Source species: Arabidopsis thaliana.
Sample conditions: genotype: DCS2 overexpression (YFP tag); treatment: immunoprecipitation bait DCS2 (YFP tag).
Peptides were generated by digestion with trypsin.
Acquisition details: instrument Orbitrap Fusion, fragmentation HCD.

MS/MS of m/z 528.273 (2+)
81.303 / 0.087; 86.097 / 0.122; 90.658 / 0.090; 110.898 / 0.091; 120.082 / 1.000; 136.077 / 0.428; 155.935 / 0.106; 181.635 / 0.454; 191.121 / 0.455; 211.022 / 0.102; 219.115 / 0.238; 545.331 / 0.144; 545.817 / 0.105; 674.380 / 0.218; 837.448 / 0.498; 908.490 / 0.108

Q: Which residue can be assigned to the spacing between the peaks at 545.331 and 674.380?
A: For a gap of 129.049, the match is glutamate (E), with residue mass 129.043.

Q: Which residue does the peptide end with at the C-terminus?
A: K, that is, lysine.

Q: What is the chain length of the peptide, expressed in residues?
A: 9 residues in total.

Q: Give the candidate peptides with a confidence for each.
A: FAYEADVLK (99%)

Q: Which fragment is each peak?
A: 545.33 [y5], 674.38 [y6], 837.45 [y7], 908.49 [y8], 219.12 [b2], 191.12 [a2], 86.10 [Imm-L/I], 120.08 [Imm-F], 136.08 [Imm-Y]

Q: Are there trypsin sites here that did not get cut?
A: No, none.

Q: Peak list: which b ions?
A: b2.

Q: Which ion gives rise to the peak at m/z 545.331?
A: m/z: 545.331 | Ion: y5 | Description: the last 5 residues (ADVLK), charge 1+

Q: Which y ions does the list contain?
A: y5, y6, y7 and y8.